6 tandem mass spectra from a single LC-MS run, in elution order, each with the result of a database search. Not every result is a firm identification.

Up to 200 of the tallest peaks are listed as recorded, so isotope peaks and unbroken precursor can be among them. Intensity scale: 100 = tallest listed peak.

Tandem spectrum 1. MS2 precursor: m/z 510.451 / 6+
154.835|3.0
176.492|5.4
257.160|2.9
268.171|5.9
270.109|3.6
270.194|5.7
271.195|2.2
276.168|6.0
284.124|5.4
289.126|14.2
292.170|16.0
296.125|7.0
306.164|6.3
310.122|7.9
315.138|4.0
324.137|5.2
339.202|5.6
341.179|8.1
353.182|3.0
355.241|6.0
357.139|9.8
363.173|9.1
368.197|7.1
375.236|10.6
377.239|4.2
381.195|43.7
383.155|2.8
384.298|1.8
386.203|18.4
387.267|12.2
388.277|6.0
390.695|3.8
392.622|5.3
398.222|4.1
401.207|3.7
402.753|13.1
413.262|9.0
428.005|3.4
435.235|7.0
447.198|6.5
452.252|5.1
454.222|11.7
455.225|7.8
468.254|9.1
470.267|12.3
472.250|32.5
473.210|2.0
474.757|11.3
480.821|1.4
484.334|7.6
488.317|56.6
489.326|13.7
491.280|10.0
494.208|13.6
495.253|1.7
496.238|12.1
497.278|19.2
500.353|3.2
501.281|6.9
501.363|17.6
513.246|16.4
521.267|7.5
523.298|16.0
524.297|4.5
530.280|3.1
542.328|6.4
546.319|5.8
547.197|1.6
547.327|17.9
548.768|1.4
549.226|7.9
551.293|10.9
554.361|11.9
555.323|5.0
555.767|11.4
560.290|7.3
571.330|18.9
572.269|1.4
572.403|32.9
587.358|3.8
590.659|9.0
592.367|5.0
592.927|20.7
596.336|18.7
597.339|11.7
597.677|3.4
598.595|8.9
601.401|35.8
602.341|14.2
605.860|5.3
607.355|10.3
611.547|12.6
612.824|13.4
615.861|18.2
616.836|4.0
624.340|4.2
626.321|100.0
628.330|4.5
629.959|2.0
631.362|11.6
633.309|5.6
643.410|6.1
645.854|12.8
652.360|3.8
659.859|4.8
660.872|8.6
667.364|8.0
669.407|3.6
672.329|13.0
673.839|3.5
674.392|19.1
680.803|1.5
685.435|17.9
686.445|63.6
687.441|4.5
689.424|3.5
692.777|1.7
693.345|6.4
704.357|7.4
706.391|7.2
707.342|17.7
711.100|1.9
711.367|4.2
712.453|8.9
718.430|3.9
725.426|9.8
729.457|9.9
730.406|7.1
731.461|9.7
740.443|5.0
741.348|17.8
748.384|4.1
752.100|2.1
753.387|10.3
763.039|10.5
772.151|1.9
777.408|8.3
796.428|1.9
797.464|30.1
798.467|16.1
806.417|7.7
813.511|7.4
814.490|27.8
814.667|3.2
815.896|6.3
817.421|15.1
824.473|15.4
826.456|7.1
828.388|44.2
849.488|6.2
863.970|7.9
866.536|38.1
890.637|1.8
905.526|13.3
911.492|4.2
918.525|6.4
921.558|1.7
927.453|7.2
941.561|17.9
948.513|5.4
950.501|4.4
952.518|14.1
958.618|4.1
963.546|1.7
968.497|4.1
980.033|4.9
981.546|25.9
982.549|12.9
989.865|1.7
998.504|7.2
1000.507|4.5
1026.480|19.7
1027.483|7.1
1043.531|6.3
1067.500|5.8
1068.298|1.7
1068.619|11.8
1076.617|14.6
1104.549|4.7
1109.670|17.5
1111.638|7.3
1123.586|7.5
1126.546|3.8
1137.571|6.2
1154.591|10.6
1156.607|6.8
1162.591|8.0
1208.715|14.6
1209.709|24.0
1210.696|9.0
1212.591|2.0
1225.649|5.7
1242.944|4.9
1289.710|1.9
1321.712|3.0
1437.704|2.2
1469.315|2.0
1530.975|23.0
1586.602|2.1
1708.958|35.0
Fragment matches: 276.17 -> y2, 375.24 -> y3, 488.32 -> y4, 601.40 -> y5, 729.46 -> y6, 866.54 -> y7, 981.55 -> y8, 491.28 -> y8²⁺, 555.32 -> y9²⁺, 1208.72 -> y10, 602.34 -> y16³⁺, 571.33 -> b5, 927.45 -> b9, 849.49 -> y7-NH3, 963.55 -> y8-H2O, 546.32 -> y9-H2O²⁺, 596.34 -> y10-NH3²⁺, 284.12 -> b3-H2O, 1156.61 -> b22-NH3²⁺, 982.55 -> y8 iso1
Peptide candidates: {"VSDIRPGSDPTKPDATLVVKN[Deamidated]HQLIVTR": "90%"}

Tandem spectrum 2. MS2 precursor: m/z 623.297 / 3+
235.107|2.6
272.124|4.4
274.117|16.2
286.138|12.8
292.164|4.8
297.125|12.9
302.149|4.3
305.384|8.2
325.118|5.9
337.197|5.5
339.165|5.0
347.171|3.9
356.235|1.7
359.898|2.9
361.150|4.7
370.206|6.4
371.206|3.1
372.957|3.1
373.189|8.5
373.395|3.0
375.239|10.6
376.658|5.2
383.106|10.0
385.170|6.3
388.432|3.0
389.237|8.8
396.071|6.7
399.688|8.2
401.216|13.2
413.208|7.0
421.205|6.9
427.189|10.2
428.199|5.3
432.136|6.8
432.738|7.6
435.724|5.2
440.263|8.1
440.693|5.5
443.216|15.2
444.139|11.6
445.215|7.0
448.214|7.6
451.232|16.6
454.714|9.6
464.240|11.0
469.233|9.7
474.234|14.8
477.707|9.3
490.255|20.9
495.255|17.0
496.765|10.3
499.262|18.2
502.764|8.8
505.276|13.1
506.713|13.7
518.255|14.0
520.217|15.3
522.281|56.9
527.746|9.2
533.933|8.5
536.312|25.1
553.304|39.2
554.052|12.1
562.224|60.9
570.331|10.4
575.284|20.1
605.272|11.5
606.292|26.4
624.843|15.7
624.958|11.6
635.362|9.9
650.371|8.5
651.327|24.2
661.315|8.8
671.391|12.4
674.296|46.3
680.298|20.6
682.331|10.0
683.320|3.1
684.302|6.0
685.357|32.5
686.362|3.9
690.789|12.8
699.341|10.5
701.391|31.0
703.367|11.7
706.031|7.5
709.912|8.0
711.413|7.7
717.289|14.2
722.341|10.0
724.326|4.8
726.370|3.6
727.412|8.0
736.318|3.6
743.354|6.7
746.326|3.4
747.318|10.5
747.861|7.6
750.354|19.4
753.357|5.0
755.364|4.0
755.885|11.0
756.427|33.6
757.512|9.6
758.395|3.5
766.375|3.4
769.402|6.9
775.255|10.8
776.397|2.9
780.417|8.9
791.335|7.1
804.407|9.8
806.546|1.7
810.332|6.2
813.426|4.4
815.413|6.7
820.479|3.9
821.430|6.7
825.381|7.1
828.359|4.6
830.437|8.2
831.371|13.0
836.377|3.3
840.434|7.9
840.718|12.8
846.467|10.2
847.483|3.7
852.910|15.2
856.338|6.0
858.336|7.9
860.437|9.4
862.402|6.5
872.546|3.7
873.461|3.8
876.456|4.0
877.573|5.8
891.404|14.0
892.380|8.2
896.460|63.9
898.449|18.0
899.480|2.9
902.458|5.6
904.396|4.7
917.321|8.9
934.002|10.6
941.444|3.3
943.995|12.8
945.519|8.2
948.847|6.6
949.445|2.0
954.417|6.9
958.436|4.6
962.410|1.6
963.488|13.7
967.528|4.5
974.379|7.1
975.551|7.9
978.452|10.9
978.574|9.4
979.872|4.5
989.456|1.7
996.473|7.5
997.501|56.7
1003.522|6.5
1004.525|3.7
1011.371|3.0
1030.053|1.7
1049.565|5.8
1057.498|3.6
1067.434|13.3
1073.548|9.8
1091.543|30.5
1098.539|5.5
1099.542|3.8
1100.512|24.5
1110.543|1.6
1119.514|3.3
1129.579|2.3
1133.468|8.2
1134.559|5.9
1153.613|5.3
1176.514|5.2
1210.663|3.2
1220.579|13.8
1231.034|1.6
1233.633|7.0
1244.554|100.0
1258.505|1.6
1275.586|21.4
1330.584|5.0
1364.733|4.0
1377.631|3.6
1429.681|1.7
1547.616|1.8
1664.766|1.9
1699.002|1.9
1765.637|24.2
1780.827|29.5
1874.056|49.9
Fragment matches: no assignments
Peptide candidates: unidentified

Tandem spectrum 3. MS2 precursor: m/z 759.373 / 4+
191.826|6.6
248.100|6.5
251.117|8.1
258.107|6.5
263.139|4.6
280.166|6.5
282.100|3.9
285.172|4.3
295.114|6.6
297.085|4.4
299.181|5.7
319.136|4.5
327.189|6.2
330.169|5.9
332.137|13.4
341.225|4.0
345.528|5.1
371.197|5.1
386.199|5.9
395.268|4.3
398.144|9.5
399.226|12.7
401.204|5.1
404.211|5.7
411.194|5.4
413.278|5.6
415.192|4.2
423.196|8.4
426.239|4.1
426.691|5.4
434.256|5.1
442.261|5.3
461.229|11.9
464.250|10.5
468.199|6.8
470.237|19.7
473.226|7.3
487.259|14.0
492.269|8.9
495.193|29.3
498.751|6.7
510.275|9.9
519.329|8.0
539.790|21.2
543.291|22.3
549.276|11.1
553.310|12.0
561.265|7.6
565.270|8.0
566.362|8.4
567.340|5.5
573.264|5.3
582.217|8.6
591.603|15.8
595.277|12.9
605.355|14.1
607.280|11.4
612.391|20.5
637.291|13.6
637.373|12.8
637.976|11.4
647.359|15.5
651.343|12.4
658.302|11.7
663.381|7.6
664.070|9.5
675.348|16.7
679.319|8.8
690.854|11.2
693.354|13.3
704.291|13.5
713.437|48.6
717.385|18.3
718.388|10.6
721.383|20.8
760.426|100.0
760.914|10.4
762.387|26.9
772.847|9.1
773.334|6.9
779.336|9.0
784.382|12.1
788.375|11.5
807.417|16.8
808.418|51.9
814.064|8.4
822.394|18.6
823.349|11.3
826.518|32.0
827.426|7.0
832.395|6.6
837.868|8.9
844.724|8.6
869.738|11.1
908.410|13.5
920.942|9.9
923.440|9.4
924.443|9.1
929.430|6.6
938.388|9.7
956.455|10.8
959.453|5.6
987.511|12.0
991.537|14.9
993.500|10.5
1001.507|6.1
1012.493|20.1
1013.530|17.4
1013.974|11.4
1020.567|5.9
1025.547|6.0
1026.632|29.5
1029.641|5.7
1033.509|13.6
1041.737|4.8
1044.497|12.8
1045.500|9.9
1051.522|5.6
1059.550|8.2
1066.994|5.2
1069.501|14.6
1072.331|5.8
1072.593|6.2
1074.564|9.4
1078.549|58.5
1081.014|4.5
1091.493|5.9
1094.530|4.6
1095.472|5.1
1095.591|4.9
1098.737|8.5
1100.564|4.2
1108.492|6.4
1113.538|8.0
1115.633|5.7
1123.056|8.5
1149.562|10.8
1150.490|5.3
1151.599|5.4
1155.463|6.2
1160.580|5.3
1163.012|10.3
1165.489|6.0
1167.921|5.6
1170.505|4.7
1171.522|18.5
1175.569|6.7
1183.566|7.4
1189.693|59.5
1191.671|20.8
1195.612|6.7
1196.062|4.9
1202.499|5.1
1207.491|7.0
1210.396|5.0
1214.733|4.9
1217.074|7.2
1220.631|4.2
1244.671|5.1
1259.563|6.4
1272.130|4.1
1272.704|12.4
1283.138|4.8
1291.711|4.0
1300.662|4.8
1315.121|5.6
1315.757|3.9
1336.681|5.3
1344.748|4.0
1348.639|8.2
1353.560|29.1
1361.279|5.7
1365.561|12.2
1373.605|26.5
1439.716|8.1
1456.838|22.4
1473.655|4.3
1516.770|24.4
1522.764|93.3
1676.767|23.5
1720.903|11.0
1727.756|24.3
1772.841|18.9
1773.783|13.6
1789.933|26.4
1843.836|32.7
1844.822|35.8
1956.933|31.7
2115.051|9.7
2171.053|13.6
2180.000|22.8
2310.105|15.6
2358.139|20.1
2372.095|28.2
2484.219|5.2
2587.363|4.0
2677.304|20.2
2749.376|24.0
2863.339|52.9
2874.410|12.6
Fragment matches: 492.27 -> y4, 605.36 -> y5, 807.42 -> y7, 404.21 -> y7²⁺, 991.54 -> y9, 1078.55 -> y10, 539.79 -> y10²⁺, 1191.67 -> y11, 2180.00 -> y20, 1175.57 -> y22²⁺, 1283.14 -> y24²⁺, 2749.38 -> y26, 1843.84 -> b18, 1956.93 -> b19, 1272.13 -> b25²⁺, 487.26 -> y9-H2O²⁺, 1244.67 -> y12-H2O, 553.31 -> b6-H2O, 772.85 -> b15-NH3²⁺, 1013.97 -> b20-NH3²⁺, 1149.56 -> b23-NH3²⁺
Peptide candidates: {"VADALTNAVAHVDDM[Oxidation]PNALSALSDLHAHK + a sodium ion in place of a proton (+21.982 Da) (site open)": "30%", "VADALTNAVAHVDDMP[Oxidation]NALSALSDLHAHK + a sodium ion in place of a proton (+21.982 Da) (site open)": "10%", "anything else": "60%"}

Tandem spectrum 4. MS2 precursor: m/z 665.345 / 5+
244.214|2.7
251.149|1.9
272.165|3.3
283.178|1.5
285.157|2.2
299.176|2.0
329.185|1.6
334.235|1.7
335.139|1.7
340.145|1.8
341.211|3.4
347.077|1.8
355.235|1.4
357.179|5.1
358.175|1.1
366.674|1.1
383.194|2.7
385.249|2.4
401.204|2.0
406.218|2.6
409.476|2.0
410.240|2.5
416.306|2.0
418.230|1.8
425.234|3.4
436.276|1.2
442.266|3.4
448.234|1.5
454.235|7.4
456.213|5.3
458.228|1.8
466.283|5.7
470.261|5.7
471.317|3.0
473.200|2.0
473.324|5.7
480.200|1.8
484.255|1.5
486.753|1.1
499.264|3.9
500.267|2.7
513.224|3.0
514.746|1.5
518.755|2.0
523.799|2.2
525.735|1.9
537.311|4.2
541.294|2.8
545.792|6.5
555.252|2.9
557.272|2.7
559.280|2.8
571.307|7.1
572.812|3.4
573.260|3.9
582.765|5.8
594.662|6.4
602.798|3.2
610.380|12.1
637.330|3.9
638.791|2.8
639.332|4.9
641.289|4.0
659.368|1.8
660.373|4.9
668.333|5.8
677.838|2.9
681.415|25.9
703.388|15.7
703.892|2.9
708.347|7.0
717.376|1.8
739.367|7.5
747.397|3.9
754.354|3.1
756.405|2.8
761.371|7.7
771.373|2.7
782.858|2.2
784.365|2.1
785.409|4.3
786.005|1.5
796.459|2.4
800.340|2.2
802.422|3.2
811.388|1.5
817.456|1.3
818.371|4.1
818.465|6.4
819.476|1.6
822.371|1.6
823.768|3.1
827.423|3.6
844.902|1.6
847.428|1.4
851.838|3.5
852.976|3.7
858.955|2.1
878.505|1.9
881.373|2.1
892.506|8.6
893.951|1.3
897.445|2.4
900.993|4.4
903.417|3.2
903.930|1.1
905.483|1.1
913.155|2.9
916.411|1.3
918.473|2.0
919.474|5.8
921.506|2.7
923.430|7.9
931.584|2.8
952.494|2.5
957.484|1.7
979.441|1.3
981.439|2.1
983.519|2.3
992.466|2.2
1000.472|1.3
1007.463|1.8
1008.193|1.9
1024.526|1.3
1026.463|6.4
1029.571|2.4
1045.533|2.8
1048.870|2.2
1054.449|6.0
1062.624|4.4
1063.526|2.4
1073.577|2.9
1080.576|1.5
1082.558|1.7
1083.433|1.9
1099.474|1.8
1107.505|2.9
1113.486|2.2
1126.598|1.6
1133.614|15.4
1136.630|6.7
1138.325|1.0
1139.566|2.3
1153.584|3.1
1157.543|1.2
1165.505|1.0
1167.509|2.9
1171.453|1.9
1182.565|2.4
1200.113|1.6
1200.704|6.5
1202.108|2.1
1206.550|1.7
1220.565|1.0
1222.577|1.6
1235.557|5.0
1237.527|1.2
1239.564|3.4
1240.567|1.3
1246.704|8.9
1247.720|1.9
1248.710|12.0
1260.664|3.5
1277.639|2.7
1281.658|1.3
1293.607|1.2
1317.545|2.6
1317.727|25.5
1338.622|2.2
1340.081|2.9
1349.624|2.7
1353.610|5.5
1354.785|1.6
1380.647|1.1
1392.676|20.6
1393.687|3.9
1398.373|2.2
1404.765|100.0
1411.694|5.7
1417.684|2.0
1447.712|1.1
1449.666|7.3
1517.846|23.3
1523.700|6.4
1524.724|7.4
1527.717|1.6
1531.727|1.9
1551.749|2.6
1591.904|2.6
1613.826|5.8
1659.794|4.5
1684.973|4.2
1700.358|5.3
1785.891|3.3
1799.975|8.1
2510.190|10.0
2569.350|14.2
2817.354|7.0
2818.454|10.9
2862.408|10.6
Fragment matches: 473.32 -> y3, 610.38 -> y4, 681.42 -> y5, 341.21 -> y5²⁺, 818.47 -> y6, 466.28 -> y7²⁺, 523.80 -> y8²⁺, 1133.61 -> y9, 1246.70 -> y10, 1317.73 -> y11, 659.37 -> y11²⁺, 1404.77 -> y12, 1517.85 -> y13, 1799.98 -> y16, 357.18 -> b4, 470.26 -> b5, 571.31 -> b6, 1277.64 -> b13, 639.33 -> b13²⁺, 1392.68 -> b14, 1523.70 -> b15, 903.42 -> b18²⁺, 1029.57 -> y8-NH3, 957.48 -> y17-NH3²⁺, 668.33 -> b7-NH3, 739.37 -> b8-NH3, 1045.53 -> b11-H2O, 572.81 -> b12-H2O²⁺, 442.27 -> a5, 251.15 -> LH internal, 285.16 -> NAV internal, 401.20 -> DALT internal, 1393.69 -> b14 iso1
Peptide candidates: {"VADALTNAVAHVDDMPNALSALSDLHAHK[Carbamidomethyl]LR": "55%", "VADALTNAVAHVDDMPNALSALSDLHAH[Carbamidomethyl]KLR": "15%", "anything else": "30%"}

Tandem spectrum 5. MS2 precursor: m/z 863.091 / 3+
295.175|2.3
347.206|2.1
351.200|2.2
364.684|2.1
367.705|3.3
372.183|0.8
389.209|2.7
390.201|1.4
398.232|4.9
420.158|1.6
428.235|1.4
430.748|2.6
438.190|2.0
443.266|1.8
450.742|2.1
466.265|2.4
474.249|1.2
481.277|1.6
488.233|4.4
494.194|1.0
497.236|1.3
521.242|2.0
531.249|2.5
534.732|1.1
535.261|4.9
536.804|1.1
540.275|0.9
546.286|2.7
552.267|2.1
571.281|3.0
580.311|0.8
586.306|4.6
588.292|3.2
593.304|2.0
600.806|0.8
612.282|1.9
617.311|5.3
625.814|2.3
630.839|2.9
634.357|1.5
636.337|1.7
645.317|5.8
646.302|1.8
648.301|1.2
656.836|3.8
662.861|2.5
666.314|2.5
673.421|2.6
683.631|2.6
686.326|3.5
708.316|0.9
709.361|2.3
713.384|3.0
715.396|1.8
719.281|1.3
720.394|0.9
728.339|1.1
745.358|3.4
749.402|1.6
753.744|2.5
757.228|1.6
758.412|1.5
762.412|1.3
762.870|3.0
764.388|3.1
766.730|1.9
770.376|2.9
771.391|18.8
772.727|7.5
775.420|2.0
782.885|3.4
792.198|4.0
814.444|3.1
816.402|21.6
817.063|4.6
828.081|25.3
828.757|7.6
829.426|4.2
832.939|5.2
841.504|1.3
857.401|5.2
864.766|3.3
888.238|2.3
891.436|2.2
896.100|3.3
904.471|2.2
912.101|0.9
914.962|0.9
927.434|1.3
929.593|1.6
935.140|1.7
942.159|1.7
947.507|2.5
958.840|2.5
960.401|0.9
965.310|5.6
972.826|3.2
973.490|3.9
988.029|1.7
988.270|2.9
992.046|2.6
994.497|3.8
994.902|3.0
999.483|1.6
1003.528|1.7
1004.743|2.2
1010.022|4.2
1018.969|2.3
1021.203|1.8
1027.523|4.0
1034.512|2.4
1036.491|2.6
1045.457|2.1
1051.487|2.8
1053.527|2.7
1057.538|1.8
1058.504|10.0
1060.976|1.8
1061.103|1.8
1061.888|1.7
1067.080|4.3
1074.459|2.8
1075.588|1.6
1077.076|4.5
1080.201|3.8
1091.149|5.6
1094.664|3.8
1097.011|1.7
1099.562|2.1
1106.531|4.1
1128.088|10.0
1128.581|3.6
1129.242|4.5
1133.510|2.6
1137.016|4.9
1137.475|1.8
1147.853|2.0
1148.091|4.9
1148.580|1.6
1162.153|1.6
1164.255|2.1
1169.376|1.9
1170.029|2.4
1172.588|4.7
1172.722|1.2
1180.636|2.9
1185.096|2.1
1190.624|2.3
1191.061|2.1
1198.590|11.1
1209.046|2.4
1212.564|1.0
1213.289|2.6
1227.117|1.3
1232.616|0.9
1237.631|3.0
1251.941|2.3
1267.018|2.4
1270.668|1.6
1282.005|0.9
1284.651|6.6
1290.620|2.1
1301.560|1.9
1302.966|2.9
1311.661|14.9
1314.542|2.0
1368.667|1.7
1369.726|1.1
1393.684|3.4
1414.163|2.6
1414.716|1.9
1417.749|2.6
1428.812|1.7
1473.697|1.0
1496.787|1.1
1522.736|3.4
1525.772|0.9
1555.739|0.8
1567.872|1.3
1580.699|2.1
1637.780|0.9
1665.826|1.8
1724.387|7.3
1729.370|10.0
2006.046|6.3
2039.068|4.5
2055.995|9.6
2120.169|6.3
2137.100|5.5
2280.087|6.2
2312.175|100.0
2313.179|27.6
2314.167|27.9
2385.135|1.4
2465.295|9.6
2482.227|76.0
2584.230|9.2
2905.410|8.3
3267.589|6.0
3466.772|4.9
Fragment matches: no assignments
Peptide candidates: no peptide assigned

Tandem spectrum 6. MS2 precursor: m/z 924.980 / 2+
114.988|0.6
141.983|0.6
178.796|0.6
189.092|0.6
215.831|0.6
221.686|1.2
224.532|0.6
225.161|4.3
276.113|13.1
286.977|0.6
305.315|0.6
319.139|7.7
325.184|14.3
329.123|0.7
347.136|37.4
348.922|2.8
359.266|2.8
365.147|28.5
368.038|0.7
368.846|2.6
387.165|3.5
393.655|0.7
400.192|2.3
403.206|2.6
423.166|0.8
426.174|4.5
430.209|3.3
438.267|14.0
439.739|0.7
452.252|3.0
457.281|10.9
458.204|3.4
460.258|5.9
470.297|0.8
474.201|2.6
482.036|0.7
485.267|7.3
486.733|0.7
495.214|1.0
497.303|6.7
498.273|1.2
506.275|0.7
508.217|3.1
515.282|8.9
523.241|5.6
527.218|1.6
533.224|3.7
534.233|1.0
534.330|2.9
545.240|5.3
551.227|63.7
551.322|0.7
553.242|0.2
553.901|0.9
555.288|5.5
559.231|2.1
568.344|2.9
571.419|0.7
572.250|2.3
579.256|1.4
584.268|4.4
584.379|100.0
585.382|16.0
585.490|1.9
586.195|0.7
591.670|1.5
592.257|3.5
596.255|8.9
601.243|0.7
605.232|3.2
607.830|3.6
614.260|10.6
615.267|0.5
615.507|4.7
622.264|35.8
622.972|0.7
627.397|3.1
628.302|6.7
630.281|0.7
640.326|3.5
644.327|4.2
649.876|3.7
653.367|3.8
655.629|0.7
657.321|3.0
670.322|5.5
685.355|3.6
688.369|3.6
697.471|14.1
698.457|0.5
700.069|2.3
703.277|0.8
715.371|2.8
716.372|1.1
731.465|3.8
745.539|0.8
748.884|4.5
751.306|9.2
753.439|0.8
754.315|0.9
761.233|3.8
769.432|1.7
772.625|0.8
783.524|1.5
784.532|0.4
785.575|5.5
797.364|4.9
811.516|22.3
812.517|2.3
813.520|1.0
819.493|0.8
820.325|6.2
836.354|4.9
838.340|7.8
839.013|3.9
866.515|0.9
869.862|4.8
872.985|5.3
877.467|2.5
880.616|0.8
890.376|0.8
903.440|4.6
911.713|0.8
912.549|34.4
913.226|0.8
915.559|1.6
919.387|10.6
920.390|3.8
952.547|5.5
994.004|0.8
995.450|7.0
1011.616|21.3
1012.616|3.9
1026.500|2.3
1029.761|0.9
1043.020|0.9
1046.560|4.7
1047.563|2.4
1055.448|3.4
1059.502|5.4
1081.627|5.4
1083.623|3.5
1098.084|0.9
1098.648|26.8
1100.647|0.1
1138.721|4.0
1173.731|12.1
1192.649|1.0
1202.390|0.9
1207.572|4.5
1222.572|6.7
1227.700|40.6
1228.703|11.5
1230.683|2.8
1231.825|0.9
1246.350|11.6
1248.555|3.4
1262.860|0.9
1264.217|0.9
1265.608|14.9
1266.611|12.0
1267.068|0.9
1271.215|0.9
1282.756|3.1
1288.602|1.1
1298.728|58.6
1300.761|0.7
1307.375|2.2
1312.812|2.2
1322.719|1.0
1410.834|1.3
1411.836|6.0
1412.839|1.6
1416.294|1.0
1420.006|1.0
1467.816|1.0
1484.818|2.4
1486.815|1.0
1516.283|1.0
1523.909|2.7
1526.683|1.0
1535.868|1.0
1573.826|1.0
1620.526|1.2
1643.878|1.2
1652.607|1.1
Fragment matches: 359.27 -> y3, 584.38 -> y5, 697.47 -> y6, 811.52 -> y7, 912.55 -> y8, 1011.62 -> y9, 1098.65 -> y10, 1227.70 -> y11, 1298.73 -> y12, 649.88 -> y12²⁺, 1484.82 -> y13, 365.15 -> b3, 551.23 -> b4, 622.26 -> b5, 751.31 -> b6, 838.34 -> b7, 470.30 -> y4-NH3, 497.30 -> y9-H2O²⁺, 1081.63 -> y10-NH3, 769.43 -> y14-H2O²⁺, 347.14 -> b3-H2O, 533.22 -> b4-H2O, 820.33 -> b7-H2O, 919.39 -> b8-H2O, 1248.56 -> b11-NH3, 387.17 -> WAE internal, 458.20 -> AWAE internal, 474.20 -> WAES internal, 585.38 -> y5 iso1, 812.52 -> y7 iso1, 813.52 -> y7 iso2, 920.39 -> b8-H2O iso1, 1012.62 -> y9 iso1, 1228.70 -> y11 iso1
Peptide candidates: {"[Carbamyl]-YSAWAESVTNLPQVIK": "90%"}

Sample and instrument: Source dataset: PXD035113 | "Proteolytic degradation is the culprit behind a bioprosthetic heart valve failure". The sample material stems from Homo sapiens. Proteins were proteolysed with trypsin. The data come from maXis.